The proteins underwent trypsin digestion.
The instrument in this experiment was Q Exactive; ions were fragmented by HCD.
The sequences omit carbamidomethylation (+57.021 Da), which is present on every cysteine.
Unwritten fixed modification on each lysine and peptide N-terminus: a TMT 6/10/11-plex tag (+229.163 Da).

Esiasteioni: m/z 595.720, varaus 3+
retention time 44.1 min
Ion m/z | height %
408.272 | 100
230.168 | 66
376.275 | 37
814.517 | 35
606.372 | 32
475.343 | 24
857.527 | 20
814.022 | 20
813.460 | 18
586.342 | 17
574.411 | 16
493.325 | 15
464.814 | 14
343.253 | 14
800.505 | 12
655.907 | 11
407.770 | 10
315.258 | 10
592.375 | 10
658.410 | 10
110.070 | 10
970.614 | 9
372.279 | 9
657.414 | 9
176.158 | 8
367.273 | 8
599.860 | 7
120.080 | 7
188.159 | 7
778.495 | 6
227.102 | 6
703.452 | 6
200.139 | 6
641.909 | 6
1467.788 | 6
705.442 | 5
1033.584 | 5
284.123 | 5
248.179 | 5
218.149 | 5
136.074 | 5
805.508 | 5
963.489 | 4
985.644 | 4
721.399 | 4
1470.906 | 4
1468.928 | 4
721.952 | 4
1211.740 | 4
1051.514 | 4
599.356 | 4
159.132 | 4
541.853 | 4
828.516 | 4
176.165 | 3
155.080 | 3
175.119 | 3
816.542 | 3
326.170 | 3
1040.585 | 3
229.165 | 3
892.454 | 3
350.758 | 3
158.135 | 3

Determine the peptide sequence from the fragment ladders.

The neutral mass is 1784.138 Da for the 3+ precursor at m/z 595.720.

y series from the C-terminal end, starting value H2O + H+ (19.018):
y1 376.275: +357.257 = K(+229.16)
y2 475.343: +99.068 = V
y3 574.411: +99.068 = V
y4 703.452: +129.041 = E
y5 800.505: +97.053 = P
y6 857.527: +57.022 = G
y7 970.614: +113.087 = L/I
Spacing between the final y ion and MH+: 814.53 = an unassigned stretch

For the b series, read from the N-terminus and start from a proton (1.007):
b1 343.253: +342.246 = L/I with the terminal +229.16
b? 985.644: +642.391 = an unassigned stretch
b? 1211.740: +226.096 = a gap consistent with E + P
Step from the last b ion to MH+ less water: 555.39 = an unassigned stretch

b 343.253 plus y 970.614 differs from the neutral mass plus two protons by 472.29 = a gap consistent with D + K(+229.16)

Together the steps give L[472.29]LGPEVVK, with each open stretch written as its mass. Read L as L or I.

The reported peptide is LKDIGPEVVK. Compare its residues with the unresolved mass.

472.29 = K(tmt)D (calculated 472.285)
Its calculated mass is 1784.138 Da, and the precursor gives 1784.138.

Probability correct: 99%
Identified fragments: 155.080: internal GP, 227.102: internal PE, 230.168: whole tag, 284.123: internal GPE, 315.258: a1, 326.170: internal PEV, 343.253: b1, 350.758: b2++, 376.275: y1, 408.272: b3++, 464.814: b4++, 475.343: y2, 493.325: b5++, 541.853: b6++, 574.411: y3, 606.372: b7++, 655.907: b8++, 703.452: y4, 705.442: b9++, 721.952: y9++, 800.505: y5, 857.527: y6, 970.614: y7, 985.644: b5, 1211.740: b7